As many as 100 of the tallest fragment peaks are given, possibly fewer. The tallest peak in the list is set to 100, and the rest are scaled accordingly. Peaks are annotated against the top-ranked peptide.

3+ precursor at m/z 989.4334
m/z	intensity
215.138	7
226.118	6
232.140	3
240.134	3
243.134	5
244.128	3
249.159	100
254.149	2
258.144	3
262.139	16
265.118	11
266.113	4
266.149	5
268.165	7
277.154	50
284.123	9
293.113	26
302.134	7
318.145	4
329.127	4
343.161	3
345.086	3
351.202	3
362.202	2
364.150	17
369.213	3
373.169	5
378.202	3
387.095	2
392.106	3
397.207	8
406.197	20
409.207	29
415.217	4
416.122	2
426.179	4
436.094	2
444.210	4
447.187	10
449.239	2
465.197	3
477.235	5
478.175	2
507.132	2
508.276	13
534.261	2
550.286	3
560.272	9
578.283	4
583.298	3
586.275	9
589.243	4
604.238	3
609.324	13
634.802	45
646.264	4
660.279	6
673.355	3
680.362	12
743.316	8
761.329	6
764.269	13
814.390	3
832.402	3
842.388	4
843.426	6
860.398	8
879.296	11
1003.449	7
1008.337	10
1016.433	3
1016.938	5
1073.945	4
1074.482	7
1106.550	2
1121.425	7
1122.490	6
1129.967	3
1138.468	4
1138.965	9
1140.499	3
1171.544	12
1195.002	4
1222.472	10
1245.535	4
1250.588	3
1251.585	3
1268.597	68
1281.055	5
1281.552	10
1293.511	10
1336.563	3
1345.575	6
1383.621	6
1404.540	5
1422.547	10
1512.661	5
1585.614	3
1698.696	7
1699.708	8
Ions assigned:
- 262.14: y2
- 409.21: y3
- 508.28: y4
- 609.32: y5
- 680.36: y6
- 843.43: y7
- 1003.45: y8
- 1074.48: y9
- 1171.54: y10
- 586.28: y10++
- 1268.60: y11
- 634.80: y11++
- 1383.62: y12
- 1512.66: y13
- 1016.43: y17++
- 1073.95: y18++
- 1138.47: y19++
- 1195.00: y20++
- 1245.54: y21++
- 1281.06: y22++
- 1345.58: y23++
- 277.15: b2
- 406.20: b3
- 477.24: b4
- 578.28: b5
- 1698.70: b14
- 244.13: y2-H2O
- 1250.59: y11-H2O
- 1336.56: y23-H2O++
- 560.27: b5-H2O
- 673.36: b6-H2O
- 249.16: a2
- 378.20: a3
- 449.24: a4
- 550.29: a5
- 215.14: int TL
- 240.13: int KE-H2O
- 243.13: int LE
- 258.14: int KE
- 265.12: int YE-CO
- 266.15: int PPA
- 284.12: int EAT-H2O
- 293.11: int YE
- 302.13: int EAT
- 329.13: int PAC[+57.0215]
- 364.15: int YEA
- 373.17: int KED
- 392.11: int C[+57.0215]C[+57.0215]A
- 415.22: int EATL
- 426.18: int PPAC[+57.0215]
- 436.09: int DC[+57.0215]C[+57.0215]
- 444.21: int AKED
- 465.20: int YEAT
- 507.13: int DC[+57.0215]C[+57.0215]A
- 589.24: int PPAC[+57.0215]Y
- 660.28: int PPAC[+57.0215]YA
- 1016.94: y17++ isotope
- 1138.97: y19++ isotope
- 1251.59: y11-H2O isotope
- 1281.55: y22++ isotope
- 1699.71: b14 isotope
Hits:
1. IYEATLEDC[+57.0215]C[+57.0215]AKEDPPAC[+57.0215]YATVFDK (prob. 0.50)
2. LYEATLEDC[+57.0215]C[+57.0215]AKEDPPAC[+57.0215]YATVFDK (prob. 0.50)
Precursor neutral mass: 2965.278 Da

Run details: Digest: trypsin. Instrument: Q Exactive (fragmentation by HCD).